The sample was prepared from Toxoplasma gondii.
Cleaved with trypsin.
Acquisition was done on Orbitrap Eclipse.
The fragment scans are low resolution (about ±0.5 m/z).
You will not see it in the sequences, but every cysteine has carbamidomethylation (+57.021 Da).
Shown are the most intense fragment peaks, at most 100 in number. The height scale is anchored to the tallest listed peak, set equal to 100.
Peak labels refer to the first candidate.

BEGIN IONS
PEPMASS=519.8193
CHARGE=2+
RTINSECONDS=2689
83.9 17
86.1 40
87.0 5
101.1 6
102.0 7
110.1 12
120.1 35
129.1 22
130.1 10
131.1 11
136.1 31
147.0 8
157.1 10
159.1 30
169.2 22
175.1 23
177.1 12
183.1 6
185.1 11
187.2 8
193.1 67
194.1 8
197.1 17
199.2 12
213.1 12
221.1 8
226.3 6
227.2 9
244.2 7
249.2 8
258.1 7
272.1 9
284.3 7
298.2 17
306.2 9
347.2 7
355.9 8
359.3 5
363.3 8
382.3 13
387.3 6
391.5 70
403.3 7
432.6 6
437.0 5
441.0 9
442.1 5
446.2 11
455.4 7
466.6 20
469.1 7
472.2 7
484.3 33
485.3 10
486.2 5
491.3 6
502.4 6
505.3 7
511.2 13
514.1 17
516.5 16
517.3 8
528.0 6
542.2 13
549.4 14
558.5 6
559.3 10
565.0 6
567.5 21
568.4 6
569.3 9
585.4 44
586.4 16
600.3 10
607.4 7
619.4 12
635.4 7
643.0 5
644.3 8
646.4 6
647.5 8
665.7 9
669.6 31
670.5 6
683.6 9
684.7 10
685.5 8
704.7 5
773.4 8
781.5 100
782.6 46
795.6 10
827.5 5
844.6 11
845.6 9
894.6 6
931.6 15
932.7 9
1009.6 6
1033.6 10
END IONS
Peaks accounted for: 86.1 -> L/I immonium, 131.1 -> a2, 157.1 -> y1-H2O, 159.1 -> b2, 175.1 -> y1, 258.1 -> b3, 387.3 -> y3, 391.5 -> y7^2, 441.0 -> y8^2, 484.3 -> y4, 485.3 -> y4 13C, 585.4 -> y5, 586.4 -> y5 13C, 781.5 -> y7, 782.6 -> y7 13C
Putative peptide: SAVPVTPVLR
Estimated probability: 99%
PTMs: none | Theoretical neutral mass: 1037.6233 Da | Mass error: +0.7 ppm | Source protein: Uncharacterized protein (TGME49_228150, S8F1C5) | Position in protein: 319-328 | Species: Toxoplasma gondii